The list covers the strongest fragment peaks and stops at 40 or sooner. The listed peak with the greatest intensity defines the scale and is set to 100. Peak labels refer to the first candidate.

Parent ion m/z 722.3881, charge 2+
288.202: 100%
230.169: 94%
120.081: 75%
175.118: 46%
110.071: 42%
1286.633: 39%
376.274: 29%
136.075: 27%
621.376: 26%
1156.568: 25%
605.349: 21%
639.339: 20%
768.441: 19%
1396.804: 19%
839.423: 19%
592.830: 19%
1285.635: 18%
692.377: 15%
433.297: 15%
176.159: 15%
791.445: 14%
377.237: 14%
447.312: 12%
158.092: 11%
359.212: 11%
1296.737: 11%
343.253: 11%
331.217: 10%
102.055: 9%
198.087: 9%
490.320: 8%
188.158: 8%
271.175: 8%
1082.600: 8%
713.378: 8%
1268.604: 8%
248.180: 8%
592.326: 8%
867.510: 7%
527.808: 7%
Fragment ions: 120.08 imm. F | 136.08 imm. Y | 158.09 y1-NH3+ | 175.12 y1+ | 230.17 intact tag | 271.18 y2-NH3+ | 288.20 y2+ | 377.24 b1+ | 490.32 b2+ | 605.35 b3+ | 692.38 b4+ | 713.38 precursor-H2O++ | 791.45 b5+ | 839.42 y7+ | 1156.57 b8+
Peptide: (+229.16)-FLDSVYSDLR [very high]
Chemical formula: C63[13C]4H103N14[15N]O20
Matched intensity: 56%
Bond coverage: 7 of 9
Precursor neutral mass: 1442.762 Da

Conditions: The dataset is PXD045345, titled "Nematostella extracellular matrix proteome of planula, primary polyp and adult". The sample was sourced from Nematostella vectensis. The protease used was trypsin. Instrument: Q Exactive.